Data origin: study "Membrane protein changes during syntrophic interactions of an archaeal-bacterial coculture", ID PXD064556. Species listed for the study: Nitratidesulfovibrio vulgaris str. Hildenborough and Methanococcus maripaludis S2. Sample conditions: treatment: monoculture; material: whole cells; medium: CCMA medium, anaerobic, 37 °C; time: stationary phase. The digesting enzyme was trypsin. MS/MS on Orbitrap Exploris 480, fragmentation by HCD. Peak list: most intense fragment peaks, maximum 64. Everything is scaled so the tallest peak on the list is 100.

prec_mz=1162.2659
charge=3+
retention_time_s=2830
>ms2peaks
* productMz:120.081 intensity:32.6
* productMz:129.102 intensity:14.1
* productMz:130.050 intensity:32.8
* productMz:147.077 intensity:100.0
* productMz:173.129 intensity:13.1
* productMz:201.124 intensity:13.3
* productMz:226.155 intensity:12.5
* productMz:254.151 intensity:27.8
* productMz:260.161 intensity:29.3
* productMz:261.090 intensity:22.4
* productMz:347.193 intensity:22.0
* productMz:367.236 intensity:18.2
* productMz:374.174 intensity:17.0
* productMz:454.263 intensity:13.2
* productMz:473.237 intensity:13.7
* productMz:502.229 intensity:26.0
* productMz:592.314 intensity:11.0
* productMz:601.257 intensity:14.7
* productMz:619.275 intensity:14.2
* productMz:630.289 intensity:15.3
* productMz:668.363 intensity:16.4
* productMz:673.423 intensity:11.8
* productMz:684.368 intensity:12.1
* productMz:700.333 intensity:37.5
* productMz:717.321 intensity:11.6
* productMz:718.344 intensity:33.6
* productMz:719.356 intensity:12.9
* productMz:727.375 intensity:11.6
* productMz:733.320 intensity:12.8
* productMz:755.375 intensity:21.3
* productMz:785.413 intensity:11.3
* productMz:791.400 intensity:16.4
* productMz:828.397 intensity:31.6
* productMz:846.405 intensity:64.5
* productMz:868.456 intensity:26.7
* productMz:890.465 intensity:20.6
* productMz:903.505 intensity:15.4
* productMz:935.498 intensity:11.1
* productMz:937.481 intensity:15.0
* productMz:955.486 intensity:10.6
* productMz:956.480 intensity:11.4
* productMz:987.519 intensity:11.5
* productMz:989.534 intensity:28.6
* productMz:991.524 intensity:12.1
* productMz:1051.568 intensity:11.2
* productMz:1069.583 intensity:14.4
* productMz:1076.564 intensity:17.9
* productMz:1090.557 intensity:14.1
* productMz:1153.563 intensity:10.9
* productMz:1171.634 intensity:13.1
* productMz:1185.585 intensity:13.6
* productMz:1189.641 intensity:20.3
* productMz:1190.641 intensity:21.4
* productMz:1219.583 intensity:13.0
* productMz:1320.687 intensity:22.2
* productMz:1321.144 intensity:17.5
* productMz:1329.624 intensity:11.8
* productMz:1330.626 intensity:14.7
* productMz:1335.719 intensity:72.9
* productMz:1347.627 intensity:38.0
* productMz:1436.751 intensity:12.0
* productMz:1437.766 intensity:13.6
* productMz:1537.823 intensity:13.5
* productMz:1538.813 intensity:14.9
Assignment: MEISGTVQPEFGAPGVISFTTPSTFTEKVVSLQ
Certainty: very likely, 90%
Precursor mass error: +7.9 ppm | Share of listed intensity explained: 62% | Cleavages seen: 15 of 32 | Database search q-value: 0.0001 | From protein: Flagellin (flaB2, Q6LWP2) | Residues: 184-216 | Protein's organism: Methanococcus maripaludis | Neutral mass: 3483.776 Da | Order not fixed by the main ion series: M1-E2, S4-T6, P9-F11, G12-A13, P14-F19, P22-F25, T26-E27, K28-V30
Peak identities:
ion	m/z
immonium F	120.081
y1-NH3	130.050
y1	147.077
internal IS-CO	173.129
internal IS	201.124
internal PGV	254.151
y2	260.161
b2	261.090
y3	347.193
internal PGVI	367.236
b3	374.174
internal PGVIS	454.263
internal QPEF	502.229
b6-H2O	601.257
b6	619.275
y12^2+	668.363
y6	673.423
b7-H2O	700.333
b7	718.344
b8-H2O	828.397
b8	846.405
y8	903.505
y20^2+	1069.583
b11	1219.583
b13-H2O	1329.624
b13-H2O M+1	1330.626
y12	1335.719
b13	1347.627
y13	1436.751
y13 M+1	1437.766
y14	1537.823